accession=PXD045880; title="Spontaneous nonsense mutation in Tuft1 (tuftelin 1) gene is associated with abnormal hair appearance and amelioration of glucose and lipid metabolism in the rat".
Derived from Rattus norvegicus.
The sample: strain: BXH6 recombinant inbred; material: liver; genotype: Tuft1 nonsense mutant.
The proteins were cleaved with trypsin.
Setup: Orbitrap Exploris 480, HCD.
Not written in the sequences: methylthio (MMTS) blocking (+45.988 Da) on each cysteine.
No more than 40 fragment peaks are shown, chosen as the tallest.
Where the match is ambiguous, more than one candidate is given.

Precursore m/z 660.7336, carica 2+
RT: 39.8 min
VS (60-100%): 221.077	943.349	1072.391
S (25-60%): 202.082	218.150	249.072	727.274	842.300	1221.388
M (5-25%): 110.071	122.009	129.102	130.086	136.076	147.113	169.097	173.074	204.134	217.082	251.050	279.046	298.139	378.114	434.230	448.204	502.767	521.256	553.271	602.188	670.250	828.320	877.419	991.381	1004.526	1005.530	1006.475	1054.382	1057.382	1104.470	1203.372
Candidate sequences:
1. VCETDGCSSEAK | 99%
Chemical formula: C48H81N13O22S4; Mass error: +1.9 ppm; Share of listed intensity explained: 73%; Bond coverage: 9 of 11; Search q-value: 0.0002; Order not fixed by the main ion series: S8-E10
Identified fragments:
129.102	y_1-H2O
130.086	y_1-NH3
147.113	y_1
217.082	internal TD
218.150	y_2
221.077	a_2
249.072	b_2
251.050	internal CE-CO
279.046	internal CE
378.114	b_3
521.256	y_5
602.188	y_11-H2O²⁺
670.250	y_6
727.274	y_7
842.300	y_8
943.349	y_9
1054.382	y_10-H2O
1072.391	y_10
1203.372	y_11-H2O
1221.388	y_11